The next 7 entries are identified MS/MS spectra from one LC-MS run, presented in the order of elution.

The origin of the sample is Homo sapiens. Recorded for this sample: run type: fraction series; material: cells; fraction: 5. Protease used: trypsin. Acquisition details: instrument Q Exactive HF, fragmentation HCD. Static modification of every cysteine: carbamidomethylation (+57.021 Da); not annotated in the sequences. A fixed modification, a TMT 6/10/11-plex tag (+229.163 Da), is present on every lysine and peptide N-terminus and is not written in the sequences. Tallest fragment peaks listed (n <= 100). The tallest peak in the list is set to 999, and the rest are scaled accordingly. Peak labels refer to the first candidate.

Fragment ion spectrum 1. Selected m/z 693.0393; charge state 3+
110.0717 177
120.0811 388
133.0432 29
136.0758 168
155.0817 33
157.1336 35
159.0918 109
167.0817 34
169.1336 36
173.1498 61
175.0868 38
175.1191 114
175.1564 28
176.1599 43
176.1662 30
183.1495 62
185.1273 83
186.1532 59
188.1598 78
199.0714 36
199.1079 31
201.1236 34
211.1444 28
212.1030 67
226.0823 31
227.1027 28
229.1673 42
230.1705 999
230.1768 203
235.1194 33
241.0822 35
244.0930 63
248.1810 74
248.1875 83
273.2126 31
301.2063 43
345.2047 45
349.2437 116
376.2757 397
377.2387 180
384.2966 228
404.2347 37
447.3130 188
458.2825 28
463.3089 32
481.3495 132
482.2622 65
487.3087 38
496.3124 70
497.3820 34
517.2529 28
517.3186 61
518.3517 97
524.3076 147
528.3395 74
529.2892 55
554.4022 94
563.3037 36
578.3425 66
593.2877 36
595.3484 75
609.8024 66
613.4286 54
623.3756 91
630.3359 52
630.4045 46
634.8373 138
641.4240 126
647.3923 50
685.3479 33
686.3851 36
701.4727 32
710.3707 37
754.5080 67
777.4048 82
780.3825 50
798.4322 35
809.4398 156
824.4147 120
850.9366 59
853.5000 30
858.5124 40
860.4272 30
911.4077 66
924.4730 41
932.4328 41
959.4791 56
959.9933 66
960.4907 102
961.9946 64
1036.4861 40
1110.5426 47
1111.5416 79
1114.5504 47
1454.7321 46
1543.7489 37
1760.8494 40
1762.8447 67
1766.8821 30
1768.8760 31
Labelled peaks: 376.2757 = y1 +K, 447.3130 = y2 +A, 518.3517 = y3 +A, 647.3923 = y4 +E, 634.8373 = y10^2+, 1454.7321 = y12 +AD, 777.4048 = y13^2+ +V, 850.9366 = y14^2+ +F, 377.2387 = b1 +F, 524.3076 = b2 +F, 623.3756 = b3 +V, 809.4398 = b5 +AD, 349.2437 = a1, 496.3124 = a2, 120.0811 = F immonium, 230.1705 = tag ion
Putative peptide: FFVADTANEALEAAK with a sodium ion in place of a proton (+21.982 Da); the site is not settled
Probability correct: 0.90

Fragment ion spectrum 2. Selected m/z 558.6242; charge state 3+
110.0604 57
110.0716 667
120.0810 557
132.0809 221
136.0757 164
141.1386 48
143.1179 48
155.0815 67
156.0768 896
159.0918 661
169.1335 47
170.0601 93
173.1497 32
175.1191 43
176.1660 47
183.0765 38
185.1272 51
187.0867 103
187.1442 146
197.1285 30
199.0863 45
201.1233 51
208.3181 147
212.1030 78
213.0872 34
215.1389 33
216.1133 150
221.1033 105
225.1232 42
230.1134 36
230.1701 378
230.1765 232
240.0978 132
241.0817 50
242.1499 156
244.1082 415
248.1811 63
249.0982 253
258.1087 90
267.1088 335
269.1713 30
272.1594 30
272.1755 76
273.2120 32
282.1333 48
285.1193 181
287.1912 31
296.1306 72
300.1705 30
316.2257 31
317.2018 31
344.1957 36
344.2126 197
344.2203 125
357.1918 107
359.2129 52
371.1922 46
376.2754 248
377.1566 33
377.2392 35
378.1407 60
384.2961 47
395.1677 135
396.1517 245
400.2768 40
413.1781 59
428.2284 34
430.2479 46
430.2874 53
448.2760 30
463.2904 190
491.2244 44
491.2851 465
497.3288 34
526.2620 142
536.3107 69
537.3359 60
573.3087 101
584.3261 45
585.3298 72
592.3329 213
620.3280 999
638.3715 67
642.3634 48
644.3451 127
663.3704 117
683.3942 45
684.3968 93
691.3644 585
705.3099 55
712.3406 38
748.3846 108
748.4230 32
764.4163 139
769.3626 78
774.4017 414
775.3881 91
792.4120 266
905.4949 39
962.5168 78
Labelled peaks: 156.0768 = y1 +H, 285.1193 = y2 +E, 413.1781 = y3 +Q, 526.2620 = y4 +L, 712.3406 = y5 +W, 769.3626 = y6 +G, 344.2126 = b1 +N, 491.2851 = b2 +F, 620.3280 = b3 +E, 691.3644 = b4 +A, 792.4120 = b5 +T, 905.4949 = b6 +L, 962.5168 = b7 +G, 267.1088 = y2-H2O, 395.1677 = y3-H2O, 396.1517 = y3-NH3, 774.4017 = b5-H2O, 775.3881 = b5-NH3, 463.2904 = a2, 592.3329 = a3, 663.3704 = a4, 764.4163 = a5, 187.1442 = int. TL-CO, 197.1285 = int. TL-H2O, 215.1389 = int. TL, 216.1133 = int. GW-CO, 230.1134 = int. QE-CO, 240.0978 = int. QE-H2O, 242.1499 = int. LQ, 244.1082 = int. GW, 258.1087 = int. QE, 272.1594 = int. TLG, 272.1755 = int. WL-CO, 300.1705 = int. WL, 357.1918 = int. LGW, 371.1922 = int. LQE, 428.2284 = int. WLQ, 110.0716 = H immonium, 120.0810 = F immonium, 159.0918 = W immonium, 230.1701 = tag ion
Putative peptide: NFEATLGWLQEH
Probability correct: 0.99

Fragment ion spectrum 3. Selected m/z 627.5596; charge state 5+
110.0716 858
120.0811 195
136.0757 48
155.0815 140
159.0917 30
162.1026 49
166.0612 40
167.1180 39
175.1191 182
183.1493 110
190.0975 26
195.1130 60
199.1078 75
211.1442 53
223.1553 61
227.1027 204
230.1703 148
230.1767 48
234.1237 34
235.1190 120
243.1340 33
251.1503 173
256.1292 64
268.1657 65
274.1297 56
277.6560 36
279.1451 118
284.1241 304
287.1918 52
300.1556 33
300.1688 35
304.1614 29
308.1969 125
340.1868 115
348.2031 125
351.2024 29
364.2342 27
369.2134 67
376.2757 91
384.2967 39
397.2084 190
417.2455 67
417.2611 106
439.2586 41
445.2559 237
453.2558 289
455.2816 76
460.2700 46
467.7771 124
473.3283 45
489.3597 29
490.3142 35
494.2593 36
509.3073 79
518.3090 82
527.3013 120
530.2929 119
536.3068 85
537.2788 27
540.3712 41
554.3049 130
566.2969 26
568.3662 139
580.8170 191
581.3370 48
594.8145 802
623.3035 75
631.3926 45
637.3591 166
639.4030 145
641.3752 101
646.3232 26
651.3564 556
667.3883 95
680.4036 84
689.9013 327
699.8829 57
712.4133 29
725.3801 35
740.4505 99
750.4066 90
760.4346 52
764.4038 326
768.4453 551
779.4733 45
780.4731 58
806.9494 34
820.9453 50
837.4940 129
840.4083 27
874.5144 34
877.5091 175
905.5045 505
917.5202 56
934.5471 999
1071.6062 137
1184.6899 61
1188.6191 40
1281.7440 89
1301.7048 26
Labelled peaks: 175.1191 = y1 +R, 304.1614 = y2 +E, 417.2455 = y3 +L, 554.3049 = y4 +H, 277.6560 = y4^2+, 667.3883 = y5 +L, 780.4731 = y6 +L, 837.4940 = y7 +G, 934.5471 = y8 +P, 467.7771 = y8^2+, 1071.6062 = y9 +H, 536.3068 = y9^2+, 1184.6899 = y10 +I, 1281.7440 = y11 +P, 641.3752 = y11^2+, 689.9013 = y12^2+ +P, 460.2700 = y12^3+, 287.1918 = b1 +G, 455.2816 = b3 +PA, 568.3662 = b4 +L, 639.4030 = b5 +A, 768.4453 = b6 +E, 905.5045 = b7 +H, 453.2558 = b7^2+, 530.2929 = b9^2+ +PG, 1188.6191 = b10 +E, 594.8145 = b10^2+, 1301.7048 = b11 +L, 651.3564 = b11^2+, 699.8829 = b12^2+ +P, 764.4038 = b13^2+ +E, 820.9453 = b14^2+ +L, 537.2788 = y4-NH3, 917.5202 = y8-NH3, 527.3013 = y9-H2O^2+, 540.3712 = a4, 740.4505 = a6, 877.5091 = a7, 155.0815 = int. PG, 167.1180 = int. PP-CO, 183.1493 = int. LP-CO, 195.1130 = int. PP, 199.1078 = int. PE-CO, 211.1442 = int. LP, 223.1553 = int. IH-CO, 227.1027 = int. PE, 235.1190 = int. HP, 243.1340 = int. EL, 251.1503 = int. IH, 268.1657 = int. PGL, 284.1241 = int. PGE, 300.1556 = int. GEL, 308.1969 = int. LPP, 340.1868 = int. ELP, 348.2031 = int. PIH, 364.2342 = int. LLH, 397.2084 = int. PGEL, 445.2559 = int. PPIH, 494.2593 = int. PGELP, 518.3090 = int. PGLLH, 623.3035 = int. PGELPE, 631.3926 = int. PGLLHL, 110.0716 = H immonium, 230.1703 = tag ion
Putative peptide: GPALAEHPGELPELLPPIHPGLLHLER isolated at M+2
Probability correct: 0.99

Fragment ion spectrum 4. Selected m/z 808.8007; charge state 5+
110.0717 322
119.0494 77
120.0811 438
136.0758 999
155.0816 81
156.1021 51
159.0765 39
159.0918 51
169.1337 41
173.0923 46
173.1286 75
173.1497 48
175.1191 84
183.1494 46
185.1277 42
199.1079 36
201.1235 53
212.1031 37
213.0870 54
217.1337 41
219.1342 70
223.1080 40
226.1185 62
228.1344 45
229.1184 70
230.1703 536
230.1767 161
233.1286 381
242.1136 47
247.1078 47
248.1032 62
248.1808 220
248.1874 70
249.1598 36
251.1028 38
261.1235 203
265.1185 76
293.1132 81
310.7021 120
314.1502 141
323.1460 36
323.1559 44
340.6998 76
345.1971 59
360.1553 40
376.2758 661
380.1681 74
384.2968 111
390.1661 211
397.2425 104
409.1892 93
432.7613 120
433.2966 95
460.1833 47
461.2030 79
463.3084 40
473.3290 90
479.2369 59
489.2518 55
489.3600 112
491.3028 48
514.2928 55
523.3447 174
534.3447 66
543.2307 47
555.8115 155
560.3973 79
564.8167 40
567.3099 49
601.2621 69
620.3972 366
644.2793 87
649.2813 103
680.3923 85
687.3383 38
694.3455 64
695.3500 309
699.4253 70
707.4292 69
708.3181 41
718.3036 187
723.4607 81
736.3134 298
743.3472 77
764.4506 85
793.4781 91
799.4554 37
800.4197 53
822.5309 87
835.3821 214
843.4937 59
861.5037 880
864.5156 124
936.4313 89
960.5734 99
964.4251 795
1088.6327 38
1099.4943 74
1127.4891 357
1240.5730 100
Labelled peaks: 376.2758 = y1 +K, 523.3447 = y2 +F, 620.3972 = y3 +P, 310.7021 = y3^2+, 707.4292 = y4 +S, 764.4506 = y5 +G, 861.5037 = y6 +P, 960.5734 = y7 +V, 1088.6327 = y8 +Q, 345.1971 = b1 +D, 489.2518 = b3 +GS, 649.2813 = b4 +C, 736.3134 = b5 +S, 835.3821 = b6 +V, 964.4251 = b7 +E, 1127.4891 = b8 +Y, 1240.5730 = b9 +I, 843.4937 = y6-H2O, 718.3036 = b5-H2O, 708.3181 = a5, 936.4313 = a7, 1099.4943 = a8, 155.0816 = int. PG, 159.0765 = int. GT, 173.1286 = int. SL-CO, 201.1235 = int. SL, 223.1080 = int. YS-CO, 228.1344 = int. LN, 229.1184 = int. VE, 233.1286 = int. PY-CO, 242.1136 = int. PGS, 247.1078 = int. TY-H2O, 251.1028 = int. YS, 261.1235 = int. PY, 265.1185 = int. TY, 293.1132 = int. EY, 323.1460 = int. GHQ, 380.1681 = int. GGHQ, 390.1661 = int. PYE, 461.2030 = int. PYEA, 110.0717 = H immonium, 120.0811 = F immonium, 136.0758 = Y immonium, 230.1703 = tag ion
Putative peptide: DGSCSVEYIPYEAGTYSLNVTYGGHQVPGSPFK isolated at M+2
Probability correct: 0.98

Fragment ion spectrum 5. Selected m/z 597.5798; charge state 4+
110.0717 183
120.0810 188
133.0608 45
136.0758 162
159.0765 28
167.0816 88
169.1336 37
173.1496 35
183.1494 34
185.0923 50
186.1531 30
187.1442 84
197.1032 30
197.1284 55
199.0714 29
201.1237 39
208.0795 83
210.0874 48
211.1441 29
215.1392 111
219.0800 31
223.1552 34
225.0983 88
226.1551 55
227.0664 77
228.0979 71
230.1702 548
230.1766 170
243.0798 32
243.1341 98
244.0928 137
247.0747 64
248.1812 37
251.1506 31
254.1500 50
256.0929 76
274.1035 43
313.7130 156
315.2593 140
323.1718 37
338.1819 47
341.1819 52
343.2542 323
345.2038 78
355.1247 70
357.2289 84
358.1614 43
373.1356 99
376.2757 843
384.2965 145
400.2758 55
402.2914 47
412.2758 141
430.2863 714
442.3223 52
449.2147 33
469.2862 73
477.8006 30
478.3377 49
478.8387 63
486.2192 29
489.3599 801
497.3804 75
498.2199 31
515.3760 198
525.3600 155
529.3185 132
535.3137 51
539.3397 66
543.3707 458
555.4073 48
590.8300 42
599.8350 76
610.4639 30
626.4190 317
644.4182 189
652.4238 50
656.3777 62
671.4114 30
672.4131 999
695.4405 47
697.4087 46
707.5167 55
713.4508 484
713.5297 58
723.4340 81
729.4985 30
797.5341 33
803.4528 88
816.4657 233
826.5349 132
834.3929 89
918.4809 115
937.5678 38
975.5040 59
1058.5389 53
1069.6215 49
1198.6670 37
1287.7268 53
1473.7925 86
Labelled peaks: 376.2757 = y1 +K, 489.3599 = y2 +L, 626.4190 = y3 +H, 313.7130 = y3^2+, 713.4508 = y4 +S, 357.2289 = y4^2+, 826.5349 = y5 +L, 477.8006 = y6^2+ +Q, 1069.6215 = y7 +D, 535.3137 = y7^2+, 1198.6670 = y8 +E, 599.8350 = y8^2+, 656.3777 = y9^2+ +L, 343.2542 = b1 +I, 430.2863 = b2 +S, 543.3707 = b3 +I, 672.4131 = b4 +E, 803.4528 = b5 +M, 918.4809 = b6 +N(+0.98), 975.5040 = b7 +G, 695.4405 = y4-H2O, 937.5678 = y6-NH3, 469.2862 = y6-NH3^2+, 590.8300 = y8-H2O^2+, 412.2758 = b2-H2O, 525.3600 = b3-H2O, 1058.5389 = b8-H2O, 315.2593 = a1, 402.2914 = a2, 515.3760 = a3, 644.4182 = a4, 159.0765 = int. GT, 187.1442 = int. TL-CO, 197.1032 = int. SH-CO, 197.1284 = int. TL-H2O, 201.1237 = int. SI, 215.1392 = int. TL, 219.0800 = int. MN(+0.98)-CO, 223.1552 = int. HL-CO, 225.0983 = int. SH, 243.1341 = int. IE, 244.0928 = int. DQ, 247.0747 = int. MN(+0.98), 251.1506 = int. HL, 256.0929 = int. N(+0.98)GT-H2O, 274.1035 = int. N(+0.98)GT, 338.1819 = int. LSH, 355.1247 = int. EDQ-H2O, 358.1614 = int. LED, 373.1356 = int. EDQ, 486.2192 = int. LEDQ, 110.0717 = H immonium, 230.1702 = tag ion
Putative peptide: ISIEMN(+0.98)GTLEDQLSHLK
Probability correct: 0.99

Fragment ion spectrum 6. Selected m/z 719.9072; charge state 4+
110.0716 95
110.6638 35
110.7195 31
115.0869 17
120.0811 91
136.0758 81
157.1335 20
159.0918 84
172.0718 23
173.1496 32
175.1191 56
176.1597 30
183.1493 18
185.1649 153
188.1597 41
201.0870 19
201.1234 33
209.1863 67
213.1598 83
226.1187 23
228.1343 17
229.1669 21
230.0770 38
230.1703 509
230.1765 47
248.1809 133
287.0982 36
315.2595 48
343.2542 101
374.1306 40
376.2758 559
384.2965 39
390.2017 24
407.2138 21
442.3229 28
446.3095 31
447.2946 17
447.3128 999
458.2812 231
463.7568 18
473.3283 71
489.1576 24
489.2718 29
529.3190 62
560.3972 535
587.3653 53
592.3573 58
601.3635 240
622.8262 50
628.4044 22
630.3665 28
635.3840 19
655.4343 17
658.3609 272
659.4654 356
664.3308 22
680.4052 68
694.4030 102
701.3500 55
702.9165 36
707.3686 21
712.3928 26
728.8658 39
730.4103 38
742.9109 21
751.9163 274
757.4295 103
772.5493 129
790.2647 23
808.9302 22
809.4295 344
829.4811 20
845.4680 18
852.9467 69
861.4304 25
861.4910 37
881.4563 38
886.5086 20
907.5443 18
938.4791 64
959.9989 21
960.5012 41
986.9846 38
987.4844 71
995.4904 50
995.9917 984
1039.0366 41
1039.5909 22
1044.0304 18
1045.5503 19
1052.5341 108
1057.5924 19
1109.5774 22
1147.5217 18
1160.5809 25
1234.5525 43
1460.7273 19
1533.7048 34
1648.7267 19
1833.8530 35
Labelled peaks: 376.2758 = y1 +K, 447.3128 = y2 +A, 560.3972 = y3 +L, 659.4654 = y4 +V, 772.5493 = y5 +I, 343.2542 = b1 +L, 458.2812 = b2 +D, 529.3190 = b3 +A, 658.3609 = b4 +E, 757.4295 = b5 +V, 601.3635 = b7^2+ +SK, 694.4030 = b8^2+ +W, 751.9163 = b9^2+ +D, 809.4295 = b10^2+ +D, 852.9467 = b11^2+ +S, 881.4563 = b12^2+ +G, 938.4791 = b13^2+ +N, 995.9917 = b14^2+ +D, 1052.5341 = b15^2+ +I, 592.3573 = b7-H2O^2+, 742.9109 = b9-H2O^2+, 986.9846 = b14-H2O^2+, 987.4844 = b14-NH3^2+, 315.2595 = a1, 630.3665 = a4, 172.0718 = int. GN, 185.1649 = int. IV-CO, 201.0870 = int. AE, 213.1598 = int. IV, 230.0770 = int. ND, 287.0982 = int. GND, 374.1306 = int. DSGN, 159.0918 = W immonium, 230.1703 = tag ion
Putative peptide: LDAEVSKWDDSGNDIIVLAK isolated at M+1
Probability correct: 0.99

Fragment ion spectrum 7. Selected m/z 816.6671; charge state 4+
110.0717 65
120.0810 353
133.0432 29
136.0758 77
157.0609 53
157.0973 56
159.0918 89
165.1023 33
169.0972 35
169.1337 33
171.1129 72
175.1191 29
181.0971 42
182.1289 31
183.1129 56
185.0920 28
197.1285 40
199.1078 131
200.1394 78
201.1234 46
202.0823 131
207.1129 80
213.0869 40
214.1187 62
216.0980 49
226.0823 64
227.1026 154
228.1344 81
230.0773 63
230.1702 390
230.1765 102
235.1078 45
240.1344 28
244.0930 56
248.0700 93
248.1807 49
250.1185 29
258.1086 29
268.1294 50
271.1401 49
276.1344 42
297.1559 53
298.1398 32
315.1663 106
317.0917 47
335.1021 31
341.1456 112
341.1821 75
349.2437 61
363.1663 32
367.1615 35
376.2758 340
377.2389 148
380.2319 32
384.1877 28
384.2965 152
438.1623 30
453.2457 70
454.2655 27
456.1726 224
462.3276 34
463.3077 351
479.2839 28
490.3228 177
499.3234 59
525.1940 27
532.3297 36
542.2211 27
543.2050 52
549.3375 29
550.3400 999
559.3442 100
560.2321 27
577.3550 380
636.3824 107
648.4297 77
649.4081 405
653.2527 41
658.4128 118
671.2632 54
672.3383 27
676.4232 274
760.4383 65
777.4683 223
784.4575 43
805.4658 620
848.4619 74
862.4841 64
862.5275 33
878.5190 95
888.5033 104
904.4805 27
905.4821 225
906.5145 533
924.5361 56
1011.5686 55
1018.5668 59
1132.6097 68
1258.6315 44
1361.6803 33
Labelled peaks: 376.2758 = y1 +K, 463.3077 = y2 +S, 550.3400 = y3 +S, 649.4081 = y4 +V, 777.4683 = y5 +Q, 924.5361 = y6 +F, 1011.5686 = y7 +S, 1258.6315 = y9 +SC, 377.2389 = b1 +F, 490.3228 = b2 +L, 577.3550 = b3 +S, 676.4232 = b4 +V, 805.4658 = b5 +E, 906.5145 = b6 +T, 1132.6097 = b8 +PE, 1361.6803 = b10 +ND, 532.3297 = y3-H2O, 760.4383 = y5-NH3, 380.2319 = y5-H2O^2+, 559.3442 = b3-H2O, 658.4128 = b4-H2O, 888.5033 = b6-H2O, 349.2437 = a1, 462.3276 = a2, 648.4297 = a4, 878.5190 = a6, 171.1129 = int. TP-CO, 181.0971 = int. TP-H2O, 183.1129 = int. LS-H2O, 199.1078 = int. TP, 200.1394 = int. NI-CO, 201.1234 = int. LS, 202.0823 = int. SN, 207.1129 = int. SF-CO, 216.0980 = int. SQ, 226.0823 = int. EN-H2O, 227.1026 = int. PE, 228.1344 = int. NI, 230.0773 = int. ND, 235.1078 = int. SF, 244.0930 = int. EN, 248.0700 = int. SC, 276.1344 = int. FQ, 297.1559 = int. LSN-H2O, 315.1663 = int. LSN, 317.0917 = int. SCS-H2O, 335.1021 = int. SCS, 341.1456 = int. PEN, 363.1663 = int. SFQ, 456.1726 = int. PEND, 543.2050 = int. PENDS, 671.2632 = int. PENDSQ, 120.0810 = F immonium, 133.0432 = C(cam) immonium, 230.1702 = tag ion
Putative peptide: FLSVETPENDSQLSNISCSFQVSSK isolated at M+2
Probability correct: 0.98